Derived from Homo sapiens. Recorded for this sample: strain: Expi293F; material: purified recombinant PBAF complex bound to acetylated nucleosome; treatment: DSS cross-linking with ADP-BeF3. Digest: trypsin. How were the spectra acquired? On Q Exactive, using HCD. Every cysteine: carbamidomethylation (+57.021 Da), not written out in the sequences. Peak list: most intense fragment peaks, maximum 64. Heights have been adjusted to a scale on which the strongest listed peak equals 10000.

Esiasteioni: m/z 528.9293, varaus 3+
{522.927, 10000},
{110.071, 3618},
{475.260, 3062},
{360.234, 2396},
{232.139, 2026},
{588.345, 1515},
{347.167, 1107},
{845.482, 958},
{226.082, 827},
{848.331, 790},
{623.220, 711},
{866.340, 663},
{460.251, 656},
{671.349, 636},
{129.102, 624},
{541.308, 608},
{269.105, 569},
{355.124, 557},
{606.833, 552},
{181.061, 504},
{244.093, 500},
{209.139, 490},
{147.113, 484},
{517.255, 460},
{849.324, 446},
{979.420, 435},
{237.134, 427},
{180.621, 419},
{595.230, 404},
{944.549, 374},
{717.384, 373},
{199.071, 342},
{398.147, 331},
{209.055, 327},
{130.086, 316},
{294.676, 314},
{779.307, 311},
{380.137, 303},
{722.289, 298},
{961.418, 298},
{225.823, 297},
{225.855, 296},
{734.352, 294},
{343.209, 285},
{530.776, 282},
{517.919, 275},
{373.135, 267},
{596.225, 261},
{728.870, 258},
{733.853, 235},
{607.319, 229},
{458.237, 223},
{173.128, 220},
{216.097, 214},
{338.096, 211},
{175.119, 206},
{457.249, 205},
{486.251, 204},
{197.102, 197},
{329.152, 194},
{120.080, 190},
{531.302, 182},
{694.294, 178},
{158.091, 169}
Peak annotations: p-H2O^3 at 522.93; H immonium at 110.07; y4 at 475.26; y3 at 360.23; y5 at 588.35; y8 at 845.48; b2-H2O at 226.08; b5-H2O at 623.22; b8-H2O at 866.34; y12^2 at 671.35; y1-H2O at 129.10; y10^2 at 541.31; internal-MH at 269.11; b3-H2O at 355.12; y11^2 at 606.83; b2 at 244.09; internal-HV-CO at 209.14; y1 at 147.11; b9-H2O at 979.42; internal-HV at 237.13; y3^2 at 180.62; y9 at 944.55; internal-EMH at 398.15; y1-NH3 at 130.09; y5^2 at 294.68; b7-H2O at 779.31; internal-EMH-H2O at 380.14; b6-H2O at 722.29; y3-NH3 at 343.21; b3 at 373.14; y4-NH3 at 458.24; a2 at 216.10; y4-H2O at 457.25
Ranking:
1. ENEMHVGSLLN[+0.9840]GRK (prob. 0.99)
Formula: C65H109N21O23S
Explained intensity: 73%
Backbone bonds with an ion: 9 of 13
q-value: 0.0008
Neutral mass: 1583.766 Da